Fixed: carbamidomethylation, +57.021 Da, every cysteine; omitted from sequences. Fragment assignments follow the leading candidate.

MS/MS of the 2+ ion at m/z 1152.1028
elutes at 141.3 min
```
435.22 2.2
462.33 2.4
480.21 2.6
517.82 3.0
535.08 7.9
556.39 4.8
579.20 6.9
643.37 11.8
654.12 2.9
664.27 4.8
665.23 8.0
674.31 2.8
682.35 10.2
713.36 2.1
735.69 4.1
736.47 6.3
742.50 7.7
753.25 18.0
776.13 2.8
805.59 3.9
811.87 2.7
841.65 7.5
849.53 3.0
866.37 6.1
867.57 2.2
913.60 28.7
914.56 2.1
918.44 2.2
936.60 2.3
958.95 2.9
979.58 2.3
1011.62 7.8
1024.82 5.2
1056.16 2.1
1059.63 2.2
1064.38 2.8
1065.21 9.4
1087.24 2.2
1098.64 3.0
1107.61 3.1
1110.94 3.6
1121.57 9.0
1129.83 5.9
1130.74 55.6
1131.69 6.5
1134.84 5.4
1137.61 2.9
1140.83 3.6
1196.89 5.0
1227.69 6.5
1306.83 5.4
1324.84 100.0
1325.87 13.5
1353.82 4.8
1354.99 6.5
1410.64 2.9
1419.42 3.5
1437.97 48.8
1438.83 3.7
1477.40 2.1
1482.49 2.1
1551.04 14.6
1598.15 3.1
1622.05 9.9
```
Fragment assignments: 556.39 [y5]; 643.37 [y6]; 742.50 [y7]; 841.65 [y8]; 1011.62 [y10]; 1140.83 [y11]; 1227.69 [y12]; 1324.84 [y13]; 1437.97 [y14]; 1551.04 [y15]; 776.13 [y15(2+)]; 1622.05 [y16]; 913.60 [y18(2+)]; 1065.21 [y21(2+)]; 535.08 [b5]; 682.35 [b6]; 753.25 [b7]; 866.37 [b8]; 979.58 [b9]; 936.60 [y9-H2O]; 1306.83 [y13-H2O]; 664.27 [b6-H2O]; 665.23 [b6-NH3]; 867.57 [b8 M+1]; 1325.87 [y13 M+1]; 1438.83 [y14 M+1]
Potential peptides:
1. [Carbamyl]-MMGDGFAILPSEGIVVSPVRGK - fairly high, 85%
Modifications: carbamylation on the N-terminus; Calculated monoisotopic mass: 2302.1814 Da; Error: +4.2 ppm; Bonds covered: 14 of 21; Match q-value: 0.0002; Protein's organism: Bacillus subtilis; Precursor neutral mass: 2302.191 Da; Residues the ladder does not order: M2-D4, G13-I14, P18-K22

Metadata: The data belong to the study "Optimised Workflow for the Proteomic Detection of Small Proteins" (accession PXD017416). Source organism: Bacillus subtilis subsp. subtilis str. 168. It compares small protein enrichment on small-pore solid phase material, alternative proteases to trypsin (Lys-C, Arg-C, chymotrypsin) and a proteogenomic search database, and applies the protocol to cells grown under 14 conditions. Protease used: trypsin. Fragmented by CID. The fragment scans are low resolution (about ±0.5 m/z).